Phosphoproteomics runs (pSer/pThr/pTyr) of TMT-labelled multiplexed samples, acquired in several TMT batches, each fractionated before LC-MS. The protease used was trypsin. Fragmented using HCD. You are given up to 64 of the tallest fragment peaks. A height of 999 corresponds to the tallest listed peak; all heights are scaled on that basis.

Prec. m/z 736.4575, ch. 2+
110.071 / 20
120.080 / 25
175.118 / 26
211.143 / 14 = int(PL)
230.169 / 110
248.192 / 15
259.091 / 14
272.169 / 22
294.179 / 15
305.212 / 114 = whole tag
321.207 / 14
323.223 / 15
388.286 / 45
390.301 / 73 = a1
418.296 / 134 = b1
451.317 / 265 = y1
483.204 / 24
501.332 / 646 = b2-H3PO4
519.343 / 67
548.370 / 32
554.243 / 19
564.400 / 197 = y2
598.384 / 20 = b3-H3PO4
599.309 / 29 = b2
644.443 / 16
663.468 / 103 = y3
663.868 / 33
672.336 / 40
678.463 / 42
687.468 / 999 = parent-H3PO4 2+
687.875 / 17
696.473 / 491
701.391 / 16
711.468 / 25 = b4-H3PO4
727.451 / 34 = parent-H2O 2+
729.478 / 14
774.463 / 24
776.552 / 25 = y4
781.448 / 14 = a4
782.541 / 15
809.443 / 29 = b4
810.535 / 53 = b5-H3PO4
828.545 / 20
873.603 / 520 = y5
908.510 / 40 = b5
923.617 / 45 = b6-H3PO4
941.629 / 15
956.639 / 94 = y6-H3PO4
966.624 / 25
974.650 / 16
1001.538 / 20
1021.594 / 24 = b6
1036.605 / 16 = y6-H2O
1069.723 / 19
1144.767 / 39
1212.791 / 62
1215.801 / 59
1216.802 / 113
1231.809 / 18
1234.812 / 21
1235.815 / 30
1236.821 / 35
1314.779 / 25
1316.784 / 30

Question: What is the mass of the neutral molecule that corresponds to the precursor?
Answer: 1470.900 Da, which is the difference m/z − 1.00728 multiplied by 2.

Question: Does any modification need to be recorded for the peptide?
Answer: Reportable modification: yes; a TMTpro tag on the N-terminus, phosphorylation on T2 and a TMTpro tag on K7.

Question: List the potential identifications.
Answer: (+304.21)-LT(+79.97)PLVLK(+304.21)
Confidence in the match: 0.99

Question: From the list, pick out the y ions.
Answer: y1, y2, y3, y4 and y5.